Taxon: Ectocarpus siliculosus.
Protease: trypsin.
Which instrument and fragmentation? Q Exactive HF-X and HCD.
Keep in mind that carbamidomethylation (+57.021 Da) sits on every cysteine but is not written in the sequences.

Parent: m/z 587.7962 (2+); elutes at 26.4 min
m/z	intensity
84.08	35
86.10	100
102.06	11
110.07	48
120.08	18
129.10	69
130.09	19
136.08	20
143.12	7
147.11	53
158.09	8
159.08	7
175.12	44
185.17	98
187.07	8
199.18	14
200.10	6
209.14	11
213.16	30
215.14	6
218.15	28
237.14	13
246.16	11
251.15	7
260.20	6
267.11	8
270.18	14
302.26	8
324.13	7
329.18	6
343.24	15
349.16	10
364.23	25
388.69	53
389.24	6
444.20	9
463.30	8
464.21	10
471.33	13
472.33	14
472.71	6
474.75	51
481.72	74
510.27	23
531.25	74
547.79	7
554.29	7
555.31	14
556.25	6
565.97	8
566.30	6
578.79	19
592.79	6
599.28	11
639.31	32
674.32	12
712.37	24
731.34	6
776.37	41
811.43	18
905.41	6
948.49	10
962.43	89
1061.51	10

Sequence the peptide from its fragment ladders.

Precursor m/z = 587.7962, charge = 2+, neutral mass = 1173.578 Da.

y series, reading in from the C-terminus, initial value water plus a proton (19.018):
y1 175.12: +156.10 = R
y? 510.27: +335.15 = a stretch that the mass alone does not identify
y? 639.31: +129.04 = E
y? 776.37: +137.06 = H
y? 905.41: +129.04 = E
y? 962.43: +57.02 = G
y? 1061.51: +99.08 = V
From the last y ion up to MH+: 113.08 = L/I

b-ion series, N-terminus onward, starting at 1.007 (a proton):
b2 213.16: +212.15 = possibly L/I + V (order not shown)
b3 270.18: +57.02 = G

What the steps support is LVGEHE{335.15}R; they leave the rest open. L stands for leucine or isoleucine, which have the same mass.

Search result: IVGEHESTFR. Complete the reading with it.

STF weighs 335.148, for the gap of 335.15.
Peptide mass: 1173.578 Da (calculated).

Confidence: firm, 99%
Fragment matches:
- y1, 175.12
- y4, 510.27
- y5, 639.31
- y6, 776.37
- y6(2+), 388.69
- y7, 905.41
- y8, 962.43
- y8(2+), 481.72
- y9, 1061.51
- y9(2+), 531.25
- b2, 213.16
- b3, 270.18
- y1-NH3, 158.09
- y7-H2O(2+), 444.20
- y8-H2O(2+), 472.71
- a2, 185.17
- prec-H2O(2+), 578.79
- int(GE-CO), 159.08
- int(GE), 187.07
- int(EH), 267.11
- int(GEH), 324.13
- immonium L/I, 86.10
- immonium E, 102.06
- immonium H, 110.07
- immonium F, 120.08
Apparently also in the isolation window: ILHVLHDEAK (2+), giving y1 147.11, y2 218.15, b3 364.23, b4 463.30, y5 599.28, y6 712.37, y7 811.43, y8 948.49